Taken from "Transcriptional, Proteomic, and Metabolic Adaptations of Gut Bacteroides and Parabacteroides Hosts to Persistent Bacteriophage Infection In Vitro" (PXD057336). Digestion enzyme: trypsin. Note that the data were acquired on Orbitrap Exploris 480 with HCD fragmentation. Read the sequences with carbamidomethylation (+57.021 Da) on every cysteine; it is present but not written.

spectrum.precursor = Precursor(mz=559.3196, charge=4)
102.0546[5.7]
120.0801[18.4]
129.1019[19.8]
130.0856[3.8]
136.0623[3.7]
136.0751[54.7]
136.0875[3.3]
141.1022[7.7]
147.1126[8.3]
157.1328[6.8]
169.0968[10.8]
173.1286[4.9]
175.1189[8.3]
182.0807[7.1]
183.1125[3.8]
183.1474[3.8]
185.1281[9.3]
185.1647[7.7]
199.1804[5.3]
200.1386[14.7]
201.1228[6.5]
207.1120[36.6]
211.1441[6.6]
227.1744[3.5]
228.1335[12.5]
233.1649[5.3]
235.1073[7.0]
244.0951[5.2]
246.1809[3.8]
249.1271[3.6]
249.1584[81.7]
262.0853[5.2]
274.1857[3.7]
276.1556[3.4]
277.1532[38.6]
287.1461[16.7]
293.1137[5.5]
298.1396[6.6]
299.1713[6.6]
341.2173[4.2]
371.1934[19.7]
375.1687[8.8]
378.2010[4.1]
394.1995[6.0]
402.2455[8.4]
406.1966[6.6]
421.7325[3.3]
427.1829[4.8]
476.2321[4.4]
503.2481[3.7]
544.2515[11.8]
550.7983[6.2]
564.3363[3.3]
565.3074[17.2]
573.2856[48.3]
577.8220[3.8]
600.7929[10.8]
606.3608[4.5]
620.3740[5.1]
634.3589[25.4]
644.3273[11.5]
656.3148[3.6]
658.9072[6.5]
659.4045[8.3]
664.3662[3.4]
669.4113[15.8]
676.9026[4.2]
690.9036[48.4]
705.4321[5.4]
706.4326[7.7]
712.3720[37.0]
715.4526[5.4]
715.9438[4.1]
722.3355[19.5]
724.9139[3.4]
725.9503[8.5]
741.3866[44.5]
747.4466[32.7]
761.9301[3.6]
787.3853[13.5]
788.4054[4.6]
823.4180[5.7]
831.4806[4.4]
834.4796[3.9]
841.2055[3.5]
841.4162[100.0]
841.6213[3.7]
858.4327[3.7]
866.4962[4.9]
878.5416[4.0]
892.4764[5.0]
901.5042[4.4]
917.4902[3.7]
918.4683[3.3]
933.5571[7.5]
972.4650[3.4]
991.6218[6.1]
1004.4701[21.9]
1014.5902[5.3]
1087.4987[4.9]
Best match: M(ox)NIKPLADRVLILPAPAEEK
Probability: 0.99
Modifications: oxidation on M1
Theoretical neutral mass: 2233.2504 Da
Error: -0.5 ppm
Intensity explained: 29%
Annotated peaks:
mz,ion
102.0546,E immonium
129.1019,y1-H2O
130.0856,y1-NH3
147.1126,y1
262.0853,b2
276.1556,y2
287.1461,y5++
298.1396,int(PAE)
371.1934,y7++
375.1687,b3
427.1829,int(PAEE)
476.2321,y4
573.2856,y5
577.8220,b10++
634.3589,b11++
644.3273,y6
659.4045,y12-H2O++
690.9036,b12++
741.3866,y7
747.4466,b13++
831.4806,b15++
866.4962,y16++